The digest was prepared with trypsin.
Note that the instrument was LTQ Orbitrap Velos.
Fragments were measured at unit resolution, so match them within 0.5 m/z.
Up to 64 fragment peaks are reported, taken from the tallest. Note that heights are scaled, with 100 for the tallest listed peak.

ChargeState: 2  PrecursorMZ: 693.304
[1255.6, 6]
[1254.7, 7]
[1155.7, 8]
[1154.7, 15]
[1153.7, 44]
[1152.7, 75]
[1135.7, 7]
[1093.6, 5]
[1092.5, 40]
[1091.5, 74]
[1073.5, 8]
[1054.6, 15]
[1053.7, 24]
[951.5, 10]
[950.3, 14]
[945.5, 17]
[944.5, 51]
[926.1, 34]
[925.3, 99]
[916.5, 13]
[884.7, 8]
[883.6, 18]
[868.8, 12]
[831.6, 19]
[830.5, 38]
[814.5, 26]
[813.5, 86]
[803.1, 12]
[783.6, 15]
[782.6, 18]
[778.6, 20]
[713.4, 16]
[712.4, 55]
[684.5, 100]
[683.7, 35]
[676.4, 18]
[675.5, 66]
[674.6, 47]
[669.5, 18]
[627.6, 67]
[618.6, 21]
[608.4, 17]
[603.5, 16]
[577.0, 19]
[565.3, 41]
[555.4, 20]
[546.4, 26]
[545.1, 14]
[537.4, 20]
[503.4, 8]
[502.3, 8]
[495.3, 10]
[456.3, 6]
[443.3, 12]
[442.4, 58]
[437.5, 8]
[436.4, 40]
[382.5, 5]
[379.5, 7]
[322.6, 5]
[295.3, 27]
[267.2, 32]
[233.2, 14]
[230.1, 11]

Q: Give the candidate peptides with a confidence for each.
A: MYFMTFEGGFR (99%)

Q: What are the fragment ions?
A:
684.5	precursor-H2O(2+)
813.5	y7
1091.5	y9
442.4	b3
712.4	y6
944.5	y8
565.3	y5
1092.5	y9 M+1
436.4	y4
267.2	a2
295.3	b2
546.4	y9(2+)
814.5	y7 M+1
555.4	b4-H2O
537.4	y9-H2O(2+)
945.5	y8 M+1
713.4	y6 M+1
950.3	b7
443.3	b3 M+1
951.5	b7 M+1
437.5	y4 M+1
1073.5	y9-H2O
379.5	y3
1254.7	y10
1255.6	y10 M+1

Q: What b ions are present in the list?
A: b2, b3 and b7.

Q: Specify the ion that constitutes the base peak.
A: At m/z 684.5 the ion is precursor-H2O(2+), which denotes the whole peptide after loss of water.

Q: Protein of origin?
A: NAD(P)H-quinone oxidoreductase chain 5 (ndhF, Q55429), residues 449 to 459.

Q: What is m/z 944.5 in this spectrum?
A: m/z 944.5 is due to y8, that is, the last 8 residues (MTFEGGFR), charge 1+.